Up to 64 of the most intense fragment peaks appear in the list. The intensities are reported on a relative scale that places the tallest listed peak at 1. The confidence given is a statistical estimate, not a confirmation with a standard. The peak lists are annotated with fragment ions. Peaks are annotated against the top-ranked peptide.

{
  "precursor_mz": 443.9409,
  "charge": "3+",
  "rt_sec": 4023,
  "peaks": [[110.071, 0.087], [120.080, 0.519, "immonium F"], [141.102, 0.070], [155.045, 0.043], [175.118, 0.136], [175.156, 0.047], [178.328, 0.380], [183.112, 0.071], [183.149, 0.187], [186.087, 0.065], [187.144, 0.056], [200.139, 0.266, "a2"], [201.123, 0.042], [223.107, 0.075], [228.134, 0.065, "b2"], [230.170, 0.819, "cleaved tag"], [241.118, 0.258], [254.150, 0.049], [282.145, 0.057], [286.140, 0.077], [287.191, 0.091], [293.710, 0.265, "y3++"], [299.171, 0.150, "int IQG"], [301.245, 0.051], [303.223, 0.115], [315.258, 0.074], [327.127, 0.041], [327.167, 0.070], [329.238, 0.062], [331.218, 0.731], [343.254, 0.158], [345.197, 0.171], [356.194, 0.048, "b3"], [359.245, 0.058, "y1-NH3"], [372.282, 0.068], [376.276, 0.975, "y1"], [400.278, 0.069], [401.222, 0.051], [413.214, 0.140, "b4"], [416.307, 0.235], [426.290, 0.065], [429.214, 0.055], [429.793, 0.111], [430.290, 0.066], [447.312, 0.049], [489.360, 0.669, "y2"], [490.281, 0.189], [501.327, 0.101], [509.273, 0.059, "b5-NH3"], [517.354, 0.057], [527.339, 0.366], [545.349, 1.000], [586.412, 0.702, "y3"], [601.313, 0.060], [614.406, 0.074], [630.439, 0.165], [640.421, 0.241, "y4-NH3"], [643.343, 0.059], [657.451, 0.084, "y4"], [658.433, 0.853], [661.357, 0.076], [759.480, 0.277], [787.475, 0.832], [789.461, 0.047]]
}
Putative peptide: NIQGLFAPLK(+229.16)
Certainty: very strong
Precursor mass error: -0.8 ppm
Matched intensity: 38%
Backbone bonds with an ion: 7 of 9
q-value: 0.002
Protein match: Proteasome maturation protein (POMP, Q9Y244)
Protein positions: 69-78
Organism: Homo sapiens

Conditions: The sample is from Homo sapiens. Proteolysis was carried out with trypsin. Tandem mass spectra were obtained on Orbitrap Fusion Lumos by means of HCD fragmentation.